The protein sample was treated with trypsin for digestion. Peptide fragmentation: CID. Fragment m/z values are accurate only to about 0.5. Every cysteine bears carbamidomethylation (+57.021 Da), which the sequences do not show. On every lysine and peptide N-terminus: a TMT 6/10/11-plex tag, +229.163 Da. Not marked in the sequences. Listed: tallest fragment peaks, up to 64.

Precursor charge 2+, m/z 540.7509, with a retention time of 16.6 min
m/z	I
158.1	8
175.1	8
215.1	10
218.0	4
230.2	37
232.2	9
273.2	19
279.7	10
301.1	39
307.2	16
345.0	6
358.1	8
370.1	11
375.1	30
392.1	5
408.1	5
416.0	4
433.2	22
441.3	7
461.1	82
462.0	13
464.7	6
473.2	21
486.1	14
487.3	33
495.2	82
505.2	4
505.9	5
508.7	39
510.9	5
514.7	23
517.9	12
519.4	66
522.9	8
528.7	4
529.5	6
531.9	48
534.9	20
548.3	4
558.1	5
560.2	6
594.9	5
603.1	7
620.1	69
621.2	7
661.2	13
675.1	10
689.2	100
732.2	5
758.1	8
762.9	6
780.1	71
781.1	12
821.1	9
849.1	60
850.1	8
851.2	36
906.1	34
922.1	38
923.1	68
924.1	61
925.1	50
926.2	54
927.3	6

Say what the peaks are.
* 175.1 = y1 +R
* 232.2 = y2 +G
* 392.1 = y3 +C
* 522.9 = y4 +M
* 620.1 = y5 +P
* 780.1 = y6 +C
* 301.1 = b1 +A
* 461.1 = b2 +C
* 558.1 = b3 +P
* 689.2 = b4 +M
* 849.1 = b5 +C
* 906.1 = b6 +G
* 158.1 = y1-NH3
* 215.1 = y2-NH3
* 375.1 = y3-NH3
* 603.1 = y5-NH3
* 273.2 = a1
* 433.2 = a2
* 661.2 = a4
* 531.9 = p-H2O^2+
* 462.0 = b2 M+1
* 621.2 = y5 M+1
* 781.1 = y6 M+1
* 850.1 = b5 M+1

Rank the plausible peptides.
ACPMCGR (0.99)

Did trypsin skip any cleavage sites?
No missed sites.